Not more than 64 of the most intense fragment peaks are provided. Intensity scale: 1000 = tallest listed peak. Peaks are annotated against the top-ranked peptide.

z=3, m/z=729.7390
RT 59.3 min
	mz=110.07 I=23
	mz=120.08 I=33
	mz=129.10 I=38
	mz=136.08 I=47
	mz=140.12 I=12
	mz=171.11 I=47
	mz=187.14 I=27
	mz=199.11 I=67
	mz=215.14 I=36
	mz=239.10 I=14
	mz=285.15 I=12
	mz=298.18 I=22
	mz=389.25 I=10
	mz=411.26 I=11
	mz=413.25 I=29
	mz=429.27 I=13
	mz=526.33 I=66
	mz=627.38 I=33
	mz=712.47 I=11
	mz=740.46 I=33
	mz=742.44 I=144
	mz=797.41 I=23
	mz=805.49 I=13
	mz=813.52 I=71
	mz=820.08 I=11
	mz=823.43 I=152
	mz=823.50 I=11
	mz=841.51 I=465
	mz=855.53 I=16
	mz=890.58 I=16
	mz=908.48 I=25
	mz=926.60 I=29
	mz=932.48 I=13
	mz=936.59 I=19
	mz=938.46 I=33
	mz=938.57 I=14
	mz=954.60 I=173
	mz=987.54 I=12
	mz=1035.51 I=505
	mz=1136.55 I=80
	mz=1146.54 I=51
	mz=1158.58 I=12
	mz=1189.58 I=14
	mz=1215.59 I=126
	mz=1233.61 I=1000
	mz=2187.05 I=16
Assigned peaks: {"1233.61": "y11", "1035.51": "y9", "841.51": "b8", "954.60": "b9", "823.43": "y7", "742.44": "b7", "1215.59": "y11-H2O", "1136.55": "y10", "813.52": "a8", "199.11": "internal PT", "526.33": "b10++", "171.11": "internal PT-CO", "136.08": "Y immonium", "215.14": "b2", "938.46": "y8", "413.25": "internal KGQV", "926.60": "a9", "187.14": "a2", "298.18": "b3-H2O", "936.59": "b9-H2O", "239.10": "y2", "429.27": "b4", "285.15": "internal GQV", "411.26": "b4-H2O", "823.50": "b8-H2O"}
Proposed sequence: ITTIKGQVIPTPDIRIDSYG - 0.99
Calculated monoisotopic mass: 2186.1947 Da
Precursor mass error: +0.2 ppm
Intensity explained: 88%
Source protein: Sortilin-related receptor (SORL1, A0AAA9TD06)
Organism: Bos taurus
Order taken from the database: I1-T2, T3-I4, K5-Q7, I14-S18, Y19-G20

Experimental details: The sample material stems from Bos taurus. No protease digestion was performed before the peptides were measured.